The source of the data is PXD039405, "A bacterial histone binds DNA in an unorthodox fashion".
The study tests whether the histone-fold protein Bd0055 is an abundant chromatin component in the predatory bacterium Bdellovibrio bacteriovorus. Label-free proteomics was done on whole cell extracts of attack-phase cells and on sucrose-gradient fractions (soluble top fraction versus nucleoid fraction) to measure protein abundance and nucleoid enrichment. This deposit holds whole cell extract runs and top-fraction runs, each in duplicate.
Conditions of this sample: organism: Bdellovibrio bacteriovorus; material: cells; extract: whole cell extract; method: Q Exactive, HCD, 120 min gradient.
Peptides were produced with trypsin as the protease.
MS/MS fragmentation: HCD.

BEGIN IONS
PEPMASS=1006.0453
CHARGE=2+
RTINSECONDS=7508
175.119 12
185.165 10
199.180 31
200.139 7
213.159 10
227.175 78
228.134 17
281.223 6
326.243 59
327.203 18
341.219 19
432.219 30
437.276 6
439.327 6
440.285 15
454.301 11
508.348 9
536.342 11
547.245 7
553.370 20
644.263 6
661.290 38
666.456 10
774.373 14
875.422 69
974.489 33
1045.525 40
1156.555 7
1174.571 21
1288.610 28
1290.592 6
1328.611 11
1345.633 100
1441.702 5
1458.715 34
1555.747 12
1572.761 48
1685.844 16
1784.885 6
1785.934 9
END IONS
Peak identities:
1345.63	y12+
227.18	b2+
875.42	y7+
326.24	b3+
1572.76	y14+
1045.53	y9+
661.29	y5+
1458.72	y13+
974.49	y8+
199.18	a2+
432.22	y3+
1288.61	y11+
1174.57	y10+
553.37	b5+
341.22	internal INL
327.20	internal VIN
228.13	internal IN
1685.84	y15+
440.29	internal IVIN
774.37	y6+
175.12	y1+
1328.61	y12-NH3+
536.34	b5-NH3+
185.17	internal IV-CO
213.16	internal IV
666.46	b6+
547.25	y4+
1156.56	y10-H2O+
200.14	internal IN-CO
644.26	y5-NH3+
439.33	b4+
1441.70	y13-NH3+
Sequence: IIVINLGNEAVTINDQER [very high]
Formula: C86H147N25O30 | Mass error: +0.7 ppm | Matched intensity: 93% | Bonds covered: 15 of 17 | Species: Bdellovibrio bacteriovorus